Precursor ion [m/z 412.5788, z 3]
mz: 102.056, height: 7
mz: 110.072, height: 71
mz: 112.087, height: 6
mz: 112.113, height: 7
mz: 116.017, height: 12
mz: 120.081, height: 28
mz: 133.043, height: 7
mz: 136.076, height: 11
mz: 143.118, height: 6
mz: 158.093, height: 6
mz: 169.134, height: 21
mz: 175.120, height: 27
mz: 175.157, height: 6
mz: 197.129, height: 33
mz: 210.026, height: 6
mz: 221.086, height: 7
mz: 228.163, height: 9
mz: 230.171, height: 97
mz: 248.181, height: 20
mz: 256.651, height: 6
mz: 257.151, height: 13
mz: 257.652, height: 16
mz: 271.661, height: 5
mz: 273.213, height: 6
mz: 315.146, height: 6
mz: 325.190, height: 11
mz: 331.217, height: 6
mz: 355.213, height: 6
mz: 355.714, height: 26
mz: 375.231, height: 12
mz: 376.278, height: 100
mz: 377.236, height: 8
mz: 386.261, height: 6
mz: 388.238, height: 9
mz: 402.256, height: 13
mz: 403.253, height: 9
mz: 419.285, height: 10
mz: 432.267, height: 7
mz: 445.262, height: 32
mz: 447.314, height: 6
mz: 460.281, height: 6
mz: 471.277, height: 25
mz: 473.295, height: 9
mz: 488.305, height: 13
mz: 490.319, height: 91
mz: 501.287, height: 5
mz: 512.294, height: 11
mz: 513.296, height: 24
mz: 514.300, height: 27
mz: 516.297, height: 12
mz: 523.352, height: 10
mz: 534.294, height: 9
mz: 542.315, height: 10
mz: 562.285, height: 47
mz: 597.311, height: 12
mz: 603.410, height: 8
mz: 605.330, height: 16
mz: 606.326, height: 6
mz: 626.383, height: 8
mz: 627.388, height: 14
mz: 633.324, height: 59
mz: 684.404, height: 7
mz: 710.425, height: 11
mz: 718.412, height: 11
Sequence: (+229.16)-TAC(+57.02)AINK(+229.16) 98%
Mods: a TMT 6/10/11-plex tag on the N-terminus, carbamidomethylation on C3 and a TMT 6/10/11-plex tag on K7
Molecular formula: C47[13C]8H96N12[15N]2O15S
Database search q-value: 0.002
Order not shown by the fragments: none
Marked peaks: 133.04 imm C(cam); 230.17 whole tag; 331.22 b1; 376.28 y1; 402.26 b2; 473.30 y2-NH3; 490.32 y2; 534.29 a3; 562.29 b3; 603.41 y3; 605.33 a4; 633.32 b4

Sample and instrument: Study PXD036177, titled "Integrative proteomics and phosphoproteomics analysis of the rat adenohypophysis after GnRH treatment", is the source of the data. Taxon: Rattus norvegicus. Recorded for this sample: material: adenohypophysis; multiplexed conditions: negative control and GnRH (gonadorelin) treated. Peptides were generated by digestion with trypsin. The spectra come from Q Exactive HF, and fragmentation was by HCD.